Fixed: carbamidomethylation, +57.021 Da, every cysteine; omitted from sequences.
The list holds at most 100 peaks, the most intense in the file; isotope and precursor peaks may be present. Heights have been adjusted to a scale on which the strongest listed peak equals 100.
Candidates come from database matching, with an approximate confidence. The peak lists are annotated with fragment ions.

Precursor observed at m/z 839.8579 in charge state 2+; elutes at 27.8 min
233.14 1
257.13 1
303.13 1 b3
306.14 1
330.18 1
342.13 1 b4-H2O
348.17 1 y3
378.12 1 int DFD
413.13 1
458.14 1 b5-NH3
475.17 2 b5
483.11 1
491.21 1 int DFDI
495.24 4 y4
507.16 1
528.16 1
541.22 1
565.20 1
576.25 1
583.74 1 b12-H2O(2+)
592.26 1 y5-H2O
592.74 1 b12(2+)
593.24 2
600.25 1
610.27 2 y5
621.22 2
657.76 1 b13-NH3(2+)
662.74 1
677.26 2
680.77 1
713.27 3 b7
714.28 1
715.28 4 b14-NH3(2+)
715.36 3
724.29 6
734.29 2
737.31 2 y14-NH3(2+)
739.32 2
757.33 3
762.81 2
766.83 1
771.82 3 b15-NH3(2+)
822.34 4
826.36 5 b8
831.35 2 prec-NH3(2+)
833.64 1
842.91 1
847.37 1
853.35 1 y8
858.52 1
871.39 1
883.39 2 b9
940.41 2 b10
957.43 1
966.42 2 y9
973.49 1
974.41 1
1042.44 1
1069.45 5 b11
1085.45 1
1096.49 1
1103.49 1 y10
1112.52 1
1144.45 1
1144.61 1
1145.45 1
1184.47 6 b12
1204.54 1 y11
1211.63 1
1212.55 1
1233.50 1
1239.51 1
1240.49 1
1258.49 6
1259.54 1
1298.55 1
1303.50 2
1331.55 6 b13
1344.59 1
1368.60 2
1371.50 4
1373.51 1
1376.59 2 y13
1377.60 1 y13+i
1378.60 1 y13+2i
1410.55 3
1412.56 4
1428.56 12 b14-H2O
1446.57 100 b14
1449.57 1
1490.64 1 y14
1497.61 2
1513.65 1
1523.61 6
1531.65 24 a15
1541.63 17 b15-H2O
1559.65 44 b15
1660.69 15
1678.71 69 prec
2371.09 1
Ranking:
1. STNGDTHLGGEDFDIT (prob. 99%)
Chemical formula: C69H103N19O30 | Calculated monoisotopic mass: 1677.7118 Da | Explained intensity: 77% | Backbone bonds with an ion: 13 of 15 | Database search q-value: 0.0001 | Protein match: Iron-sulfur cluster biogenesis chaperone, mitochondrial (PDIGIT_LOCUS10318, A0A9W4UK86) | Position in protein: 261-276 | Cleavage: one end was not made by the enzyme

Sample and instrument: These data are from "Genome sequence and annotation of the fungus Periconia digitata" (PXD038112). In terms of species, the sample is from Periconia digitata. Conditions of this sample: strain: Y3 (CNCM I-4278); material: mycelium. The protease here was trypsin. Data were collected on timsTOF Pro.